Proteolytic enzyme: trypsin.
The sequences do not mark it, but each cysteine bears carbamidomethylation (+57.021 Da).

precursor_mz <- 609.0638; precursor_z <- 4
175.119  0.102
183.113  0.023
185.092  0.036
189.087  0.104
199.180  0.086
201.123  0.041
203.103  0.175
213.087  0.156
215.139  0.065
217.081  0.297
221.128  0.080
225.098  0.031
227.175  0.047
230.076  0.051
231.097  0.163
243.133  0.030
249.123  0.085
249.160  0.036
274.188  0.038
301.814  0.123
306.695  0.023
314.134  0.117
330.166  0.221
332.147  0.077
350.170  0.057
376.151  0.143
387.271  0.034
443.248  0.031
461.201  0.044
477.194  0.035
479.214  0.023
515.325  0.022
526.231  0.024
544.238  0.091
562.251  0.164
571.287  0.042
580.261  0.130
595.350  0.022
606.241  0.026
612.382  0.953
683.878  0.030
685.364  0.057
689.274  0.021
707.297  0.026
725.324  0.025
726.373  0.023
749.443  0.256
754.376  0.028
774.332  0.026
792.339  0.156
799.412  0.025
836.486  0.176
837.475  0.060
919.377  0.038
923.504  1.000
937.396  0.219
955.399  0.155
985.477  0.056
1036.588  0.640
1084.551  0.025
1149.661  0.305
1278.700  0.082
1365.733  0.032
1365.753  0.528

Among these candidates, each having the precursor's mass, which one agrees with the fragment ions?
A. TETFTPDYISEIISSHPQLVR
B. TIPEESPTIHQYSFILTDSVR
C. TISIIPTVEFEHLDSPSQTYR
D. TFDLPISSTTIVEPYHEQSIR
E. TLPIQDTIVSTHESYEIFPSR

The answer is TETFTPDYISEIISSHPQLVR, option A. Count of matched b and y ions: 17 for A, 4 for B, 2 for C, 2 for D and 2 for E.

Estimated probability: 99%
Peak assignments: y1 at 175.119, int. IS-H2O at 183.113, int. SE-CO at 189.087, int. II-CO at 199.180, int. IS at 201.123, a2 at 203.103, b2-H2O at 213.087, int. EI-CO at 215.139, int. SE at 217.081, int. TF-CO at 221.128, int. SH at 225.098, int. II at 227.175, b2 at 231.097, int. EI at 243.133, int. TF at 249.123, y2 at 274.188, y5 2+ at 306.695, b3-H2O at 314.134, int. ISE at 330.166, b3 at 332.147, int. TFT at 350.170, int. PDY at 376.151, y3 at 387.271, int. ISEI at 443.248, b4-H2O at 461.201, int. TPDY at 477.194, b4 at 479.214, y4 at 515.325, b5-H2O at 562.251, b5 at 580.261, y5-NH3 at 595.350, y5 at 612.382, y6 at 749.443, b7-H2O at 774.332, b7 at 792.339, y8 at 923.504, b8-H2O at 937.396, b8 at 955.399, y9 at 1036.588, y10 at 1149.661, y12 at 1365.753